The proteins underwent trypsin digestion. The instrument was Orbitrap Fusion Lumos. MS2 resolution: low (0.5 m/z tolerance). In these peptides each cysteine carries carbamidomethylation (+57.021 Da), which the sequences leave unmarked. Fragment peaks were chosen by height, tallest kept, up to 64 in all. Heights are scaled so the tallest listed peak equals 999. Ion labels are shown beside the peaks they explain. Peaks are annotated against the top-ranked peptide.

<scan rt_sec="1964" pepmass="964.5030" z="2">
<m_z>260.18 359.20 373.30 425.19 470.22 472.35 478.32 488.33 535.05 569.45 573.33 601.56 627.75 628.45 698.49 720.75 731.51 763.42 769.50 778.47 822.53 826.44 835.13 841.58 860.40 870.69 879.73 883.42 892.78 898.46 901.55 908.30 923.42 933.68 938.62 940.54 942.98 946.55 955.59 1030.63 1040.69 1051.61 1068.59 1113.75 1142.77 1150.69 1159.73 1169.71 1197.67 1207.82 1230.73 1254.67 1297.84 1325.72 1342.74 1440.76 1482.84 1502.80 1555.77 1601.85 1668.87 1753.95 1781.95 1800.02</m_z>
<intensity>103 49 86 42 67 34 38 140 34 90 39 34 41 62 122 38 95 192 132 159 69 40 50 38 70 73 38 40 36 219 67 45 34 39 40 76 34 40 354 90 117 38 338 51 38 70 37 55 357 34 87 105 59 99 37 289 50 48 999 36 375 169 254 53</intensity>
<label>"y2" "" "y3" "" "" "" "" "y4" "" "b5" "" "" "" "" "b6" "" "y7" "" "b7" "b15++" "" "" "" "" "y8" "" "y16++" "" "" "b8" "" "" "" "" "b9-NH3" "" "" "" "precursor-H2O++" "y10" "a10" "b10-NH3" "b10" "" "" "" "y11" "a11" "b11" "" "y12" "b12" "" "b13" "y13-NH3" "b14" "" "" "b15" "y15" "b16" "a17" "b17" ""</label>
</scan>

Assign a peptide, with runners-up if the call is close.
1. IGRIEEAEGIEGADDLLK (high)

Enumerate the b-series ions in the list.
b5, b6, b7, b8, b10, b11, b12, b13, b14, b15, b16 and b17.

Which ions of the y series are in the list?
y2, y3, y4, y7, y8, y10, y11, y12, y15 and y16.